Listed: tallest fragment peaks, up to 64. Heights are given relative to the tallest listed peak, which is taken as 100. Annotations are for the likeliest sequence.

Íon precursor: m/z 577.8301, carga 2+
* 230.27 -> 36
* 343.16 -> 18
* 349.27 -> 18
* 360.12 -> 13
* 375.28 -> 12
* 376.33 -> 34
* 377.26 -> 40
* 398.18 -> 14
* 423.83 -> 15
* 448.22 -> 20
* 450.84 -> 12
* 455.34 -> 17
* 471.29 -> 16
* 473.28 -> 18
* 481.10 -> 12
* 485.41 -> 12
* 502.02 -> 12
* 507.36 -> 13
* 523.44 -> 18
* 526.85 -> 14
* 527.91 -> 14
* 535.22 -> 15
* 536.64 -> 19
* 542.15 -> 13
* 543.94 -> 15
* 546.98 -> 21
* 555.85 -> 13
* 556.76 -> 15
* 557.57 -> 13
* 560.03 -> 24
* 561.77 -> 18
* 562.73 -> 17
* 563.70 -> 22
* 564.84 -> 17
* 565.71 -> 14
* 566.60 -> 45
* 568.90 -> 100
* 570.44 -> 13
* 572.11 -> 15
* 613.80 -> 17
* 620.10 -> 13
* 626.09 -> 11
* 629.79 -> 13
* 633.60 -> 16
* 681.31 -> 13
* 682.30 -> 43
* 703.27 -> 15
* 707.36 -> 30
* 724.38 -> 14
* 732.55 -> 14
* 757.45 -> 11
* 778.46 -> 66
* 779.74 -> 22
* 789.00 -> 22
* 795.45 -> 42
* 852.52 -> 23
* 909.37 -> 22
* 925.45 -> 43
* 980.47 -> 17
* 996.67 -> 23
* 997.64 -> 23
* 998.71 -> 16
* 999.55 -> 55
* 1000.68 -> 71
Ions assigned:
y4	360.12
y5	473.28
y7	707.36
y8	778.46
b1	377.26
b2	448.22
b3	535.22
b4	682.30
b5	795.45
b6	852.52
b8	980.47
y4-NH3	343.16
a1	349.27
a3	507.36
parent-H2O++	568.90
Possible identities:
  (tmt)-FASFLGGAR [0.99]
Modified residues: a TMT 6/10/11-plex tag on the N-terminus | Chemical formula: C51[13C]4H84N13[15N]O13 | Calculated mass: 1153.6447 Da | Stretches of unproven order: G7-A8

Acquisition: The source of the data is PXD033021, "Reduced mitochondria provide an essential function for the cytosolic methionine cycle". In terms of species, the sample is from Paratrimastix pyriformis. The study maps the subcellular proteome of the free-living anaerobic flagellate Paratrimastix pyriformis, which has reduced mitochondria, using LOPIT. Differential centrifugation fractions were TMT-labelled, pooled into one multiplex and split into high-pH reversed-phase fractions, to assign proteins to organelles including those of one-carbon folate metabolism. The sample: material: cells; tmt channels: differential centrifugation subcellular fractions (LOPIT). The digest was prepared with trypsin. The instrument in this experiment was Orbitrap Fusion; ions were fragmented by CID. The fragment scans are low resolution (about ±0.5 m/z).